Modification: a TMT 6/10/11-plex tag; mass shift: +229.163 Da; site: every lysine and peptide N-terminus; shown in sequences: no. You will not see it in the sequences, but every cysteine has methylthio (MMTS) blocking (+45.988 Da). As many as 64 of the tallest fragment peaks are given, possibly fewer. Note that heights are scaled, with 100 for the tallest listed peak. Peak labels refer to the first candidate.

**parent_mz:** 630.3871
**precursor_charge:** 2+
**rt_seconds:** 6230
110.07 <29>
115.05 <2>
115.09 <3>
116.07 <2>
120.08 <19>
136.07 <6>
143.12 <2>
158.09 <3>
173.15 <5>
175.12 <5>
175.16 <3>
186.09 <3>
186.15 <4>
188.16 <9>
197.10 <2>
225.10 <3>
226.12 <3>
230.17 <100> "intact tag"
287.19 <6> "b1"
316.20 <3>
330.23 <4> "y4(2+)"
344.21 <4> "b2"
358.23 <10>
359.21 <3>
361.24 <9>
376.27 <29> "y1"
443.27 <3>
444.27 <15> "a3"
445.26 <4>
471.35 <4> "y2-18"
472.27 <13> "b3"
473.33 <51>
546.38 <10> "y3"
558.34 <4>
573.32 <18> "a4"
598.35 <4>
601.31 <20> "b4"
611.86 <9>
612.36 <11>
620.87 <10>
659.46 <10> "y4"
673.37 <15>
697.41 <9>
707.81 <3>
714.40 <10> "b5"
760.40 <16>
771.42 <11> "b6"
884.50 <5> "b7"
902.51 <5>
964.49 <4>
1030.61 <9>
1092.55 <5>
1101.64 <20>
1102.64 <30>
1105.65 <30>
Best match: GGQELGLK
Estimated confidence: 99%
Modifications: only the fixed ones | Molecular formula: C50[13C]8H100N12[15N]2O16 | Mass error: -4.3 ppm | Matched intensity: 41% | Cleavages seen: 7 of 7 | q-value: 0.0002 | Order taken from the database: none

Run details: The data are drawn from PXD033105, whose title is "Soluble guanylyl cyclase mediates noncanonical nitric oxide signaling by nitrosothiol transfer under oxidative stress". Species in the dataset: Mus musculus and Rattus norvegicus. The enzyme used for digestion was trypsin. The experiment used Q Exactive HF as its mass spectrometer.